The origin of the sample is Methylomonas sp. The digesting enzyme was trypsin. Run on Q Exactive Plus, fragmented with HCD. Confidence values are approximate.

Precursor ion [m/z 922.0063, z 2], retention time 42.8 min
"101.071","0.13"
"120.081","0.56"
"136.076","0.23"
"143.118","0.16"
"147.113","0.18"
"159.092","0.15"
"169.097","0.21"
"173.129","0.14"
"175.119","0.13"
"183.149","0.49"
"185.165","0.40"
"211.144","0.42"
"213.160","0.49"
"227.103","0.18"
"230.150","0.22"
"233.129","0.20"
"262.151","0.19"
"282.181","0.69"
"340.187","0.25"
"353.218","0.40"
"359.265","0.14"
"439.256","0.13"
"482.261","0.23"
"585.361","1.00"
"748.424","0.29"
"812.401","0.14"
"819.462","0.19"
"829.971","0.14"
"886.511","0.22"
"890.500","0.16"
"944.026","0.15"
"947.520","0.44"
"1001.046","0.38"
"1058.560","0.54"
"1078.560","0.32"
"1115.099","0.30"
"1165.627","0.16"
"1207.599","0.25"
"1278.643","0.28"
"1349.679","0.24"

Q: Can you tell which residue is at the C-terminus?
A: K, lysine.

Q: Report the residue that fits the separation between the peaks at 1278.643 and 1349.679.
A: Gap of 71.036 observed, consistent with residue mass 71.037 for alanine (A).

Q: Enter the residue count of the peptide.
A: Peptide length = 18 residues.

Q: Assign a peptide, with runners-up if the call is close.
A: LVAPLAAEMGAAYPELVK (very strong)

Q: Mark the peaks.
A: 585.361 -> y(5), 282.181 -> int(APL), 213.160 -> b(2), 947.520 -> y(9), 185.165 -> a(2), 353.218 -> int(APLA), 1078.560 -> y(10), 748.424 -> y(6), 1278.643 -> y(12), 340.187 -> int(PEL), 1207.599 -> y(11), 1349.679 -> y(13), 136.076 -> imm Y, 482.261 -> int(PLAAE), 819.462 -> y(7), 147.113 -> y(1), 890.500 -> y(8), 359.265 -> y(3), 439.256 -> int(PELV)

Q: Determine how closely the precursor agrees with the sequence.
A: The m/z should be 922.0053 in theory, so the error is +1.1 ppm.

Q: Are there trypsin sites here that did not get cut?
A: None present.

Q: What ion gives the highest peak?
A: m/z 585.361 is y(5): the last 5 residues (PELVK), charge 1+.